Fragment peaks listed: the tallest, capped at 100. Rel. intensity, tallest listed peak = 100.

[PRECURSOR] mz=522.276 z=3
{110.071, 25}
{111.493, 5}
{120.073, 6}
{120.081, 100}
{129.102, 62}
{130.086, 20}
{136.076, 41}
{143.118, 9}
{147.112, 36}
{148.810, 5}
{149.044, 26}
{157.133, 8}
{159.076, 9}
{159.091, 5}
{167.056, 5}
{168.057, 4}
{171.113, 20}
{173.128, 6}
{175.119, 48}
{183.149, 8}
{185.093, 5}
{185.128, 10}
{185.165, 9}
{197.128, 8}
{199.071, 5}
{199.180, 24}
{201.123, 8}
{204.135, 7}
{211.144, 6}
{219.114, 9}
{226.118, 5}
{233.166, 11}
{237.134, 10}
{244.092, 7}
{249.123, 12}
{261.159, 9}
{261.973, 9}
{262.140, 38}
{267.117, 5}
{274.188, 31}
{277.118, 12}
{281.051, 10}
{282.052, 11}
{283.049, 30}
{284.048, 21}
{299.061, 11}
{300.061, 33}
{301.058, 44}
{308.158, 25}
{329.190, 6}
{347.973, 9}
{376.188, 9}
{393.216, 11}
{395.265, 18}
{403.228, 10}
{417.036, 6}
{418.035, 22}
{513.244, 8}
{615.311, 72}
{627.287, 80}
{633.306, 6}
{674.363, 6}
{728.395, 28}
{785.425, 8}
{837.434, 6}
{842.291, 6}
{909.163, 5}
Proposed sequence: HVFENPLLPDEVR
How sure: almost certain
Other candidates: none
Mods: none | Formula: C71H109N19O21 | Intensity explained: 38% | Bonds covered: 8 of 12 | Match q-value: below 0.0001 | From protein: Glycosyl hydrolase family 13 catalytic domain-containing protein (TRIADDRAFT_52838, B3RKN9) | Position in protein: 293-305 | Residues the ladder does not order: H1-V2, F3-E4, P6-L7, P9-D10
Annotation: 110.07 (imm. H) | 120.08 (imm. F) | 175.12 (y1) | 237.13 (b2) | 274.19 (y2) | 308.16 (y5^2+) | 376.19 (internal VFE) | 403.23 (y3) | 513.24 (b4) | 615.31 (y5) | 627.29 (b5) | 728.40 (y6) | 837.43 (b7)

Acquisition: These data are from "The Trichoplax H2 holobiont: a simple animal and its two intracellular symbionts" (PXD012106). The material is from Trichoplax sp. H2. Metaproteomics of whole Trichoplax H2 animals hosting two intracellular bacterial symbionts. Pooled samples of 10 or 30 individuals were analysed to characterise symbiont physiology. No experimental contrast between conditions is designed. Sample details: material: whole animals. For digestion, trypsin was used. The measurements used Q Exactive as the mass spectrometer and HCD for fragmentation.